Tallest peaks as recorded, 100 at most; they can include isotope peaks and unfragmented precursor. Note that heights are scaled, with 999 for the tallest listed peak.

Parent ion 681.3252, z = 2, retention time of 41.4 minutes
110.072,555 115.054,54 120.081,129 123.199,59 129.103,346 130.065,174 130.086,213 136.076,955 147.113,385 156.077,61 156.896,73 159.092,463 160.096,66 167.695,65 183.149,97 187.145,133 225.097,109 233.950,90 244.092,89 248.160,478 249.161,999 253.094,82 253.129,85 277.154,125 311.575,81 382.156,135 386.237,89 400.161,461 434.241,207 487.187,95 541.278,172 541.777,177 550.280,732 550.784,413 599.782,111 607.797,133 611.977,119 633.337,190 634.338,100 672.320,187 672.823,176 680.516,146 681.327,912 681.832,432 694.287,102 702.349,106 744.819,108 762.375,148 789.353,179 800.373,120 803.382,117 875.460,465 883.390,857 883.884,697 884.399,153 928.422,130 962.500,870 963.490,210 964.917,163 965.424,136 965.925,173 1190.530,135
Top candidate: FDHSLEAQWTK [0.99]
Mods: none
Calculated mass: 1360.6412 Da
Error: -3.9 ppm
Backbone bonds with an ion: 10 of 10
From protein: Procathepsin L (CTSL, P07711)
Position in protein: 21-31
Organism: Homo sapiens
Measured neutral mass: 1360.636 Da
What each peak is: 147.113 y1 | 248.160 y2 | 434.241 y3 | 633.337 y5 | 762.375 y6 | 875.460 y7 | 962.500 y8 | 550.280 y9^2 | 607.797 y10^2 | 400.161 b3 | 487.187 b4 | 800.373 b7 | 928.422 b8 | 129.103 y1-H2O | 130.086 y1-NH3 | 541.278 y9-H2O^2 | 541.777 y9-NH3^2 | 382.156 b3-H2O | 672.320 parent-H2O^2 | 681.327 parent^2 | 225.097 int(HS) | 253.094 int(DH) | 110.072 imm H | 120.081 imm F | 159.092 imm W | 160.096 imm W 13C | 550.784 y9^2 13C | 634.338 y5 13C | 672.823 parent-H2O^2 13C | 681.832 parent^2 13C

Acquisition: The sample is from Homo sapiens. Frag. method: HCD.